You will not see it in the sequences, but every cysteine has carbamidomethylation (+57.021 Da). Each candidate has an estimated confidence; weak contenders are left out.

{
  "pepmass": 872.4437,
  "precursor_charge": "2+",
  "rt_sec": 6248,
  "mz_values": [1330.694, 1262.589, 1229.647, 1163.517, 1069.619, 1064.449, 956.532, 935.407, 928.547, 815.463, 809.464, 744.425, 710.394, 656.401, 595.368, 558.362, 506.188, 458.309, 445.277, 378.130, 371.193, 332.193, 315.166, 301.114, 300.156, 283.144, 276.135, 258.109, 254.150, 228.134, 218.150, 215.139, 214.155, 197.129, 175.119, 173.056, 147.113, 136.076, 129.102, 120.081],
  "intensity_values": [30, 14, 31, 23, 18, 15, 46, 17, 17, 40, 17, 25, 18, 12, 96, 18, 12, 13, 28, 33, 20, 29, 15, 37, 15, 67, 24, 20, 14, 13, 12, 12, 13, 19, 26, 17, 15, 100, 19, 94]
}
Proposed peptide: GDQLTCIFVDHGLLR
Assignment confidence: 99%
Close rivals: none
Formula: C76H122N22O23S; Share of listed intensity explained: 43%; Bonds covered: 11 of 14; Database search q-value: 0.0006; Species: Staphylococcus aureus; Measured neutral mass: 1742.873 Da; Termini: one end was not made by the enzyme; Residues whose order the peaks leave open: G1-D2, G12-L14
Peak identities: [(595.37, "y5"), (120.08, "imm. F"), (956.53, "y8"), (301.11, "b3"), (1229.65, "y10"), (1330.69, "y11"), (175.12, "y1"), (197.13, "int. LT-H2O"), (710.39, "y6"), (1069.62, "y9"), (809.46, "y7"), (173.06, "b2"), (458.31, "y4"), (215.14, "int. LT")]

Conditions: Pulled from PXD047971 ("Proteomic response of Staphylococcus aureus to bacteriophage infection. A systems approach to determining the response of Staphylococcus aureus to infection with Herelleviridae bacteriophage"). Sample: Staphylococcus aureus. The study asks how a phage-resistant clinical Staphylococcus aureus strain of sequence type 239 responds to infection with a Herelleviridae phage. Exponential cultures were either infected with phage vB_SauM-515A1 at MOI 10 or left uninfected for 30 min, in three biological replicates, and analysed by proteomics alongside transcriptomics. Sample details: strain: SA191REV (sequence type 239); material: cells; medium: LB. Digested with trypsin. The peptides were measured on Q Exactive HF.